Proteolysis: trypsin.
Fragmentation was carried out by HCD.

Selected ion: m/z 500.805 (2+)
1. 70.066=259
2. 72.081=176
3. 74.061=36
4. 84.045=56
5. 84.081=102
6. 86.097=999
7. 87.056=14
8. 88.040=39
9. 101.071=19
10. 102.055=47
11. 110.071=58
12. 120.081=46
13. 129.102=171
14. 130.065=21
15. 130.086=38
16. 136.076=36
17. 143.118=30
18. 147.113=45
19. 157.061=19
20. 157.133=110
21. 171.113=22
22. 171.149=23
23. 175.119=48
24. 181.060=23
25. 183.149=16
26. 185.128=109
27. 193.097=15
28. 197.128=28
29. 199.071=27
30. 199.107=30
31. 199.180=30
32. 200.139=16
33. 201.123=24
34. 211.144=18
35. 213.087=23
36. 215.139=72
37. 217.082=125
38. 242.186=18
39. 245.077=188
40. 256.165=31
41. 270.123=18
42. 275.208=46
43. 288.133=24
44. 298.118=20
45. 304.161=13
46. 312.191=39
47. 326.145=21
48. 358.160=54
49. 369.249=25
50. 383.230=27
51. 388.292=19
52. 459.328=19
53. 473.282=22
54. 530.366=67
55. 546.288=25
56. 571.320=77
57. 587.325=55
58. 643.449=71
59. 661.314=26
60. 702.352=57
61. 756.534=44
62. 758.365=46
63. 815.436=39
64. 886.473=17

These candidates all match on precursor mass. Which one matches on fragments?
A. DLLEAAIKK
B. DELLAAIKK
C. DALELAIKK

The peptide is DELLAAIKK (B). b and y ions matched to peaks: 5 for A, 9 for B and 4 for C.

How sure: 99%
Fragment ions: 84.05 (imm. E-18), 84.08 (imm. K-17), 86.10 (imm. L/I), 88.04 (a(1)), 102.06 (imm. E), 129.10 (y(1)-18), 130.09 (y(1)-17), 147.11 (y(1)), 217.08 (a(2)), 242.19 (internal IK), 245.08 (b(2)), 256.17 (internal LAA), 275.21 (y(2)), 358.16 (b(3)), 369.25 (internal LLAA), 388.29 (y(3)), 459.33 (y(4)), 530.37 (y(5)), 643.45 (y(6)), 756.53 (y(7))
Probable co-eluting peptide: LALDNGGLAR, charge 2, m/z 500.28; its peaks: 175.12 (y(1)), 185.13 (b(2)), 473.28 (y(5)), 587.33 (y(6)), 702.35 (y(7)), 815.44 (y(8)), 886.47 (y(9))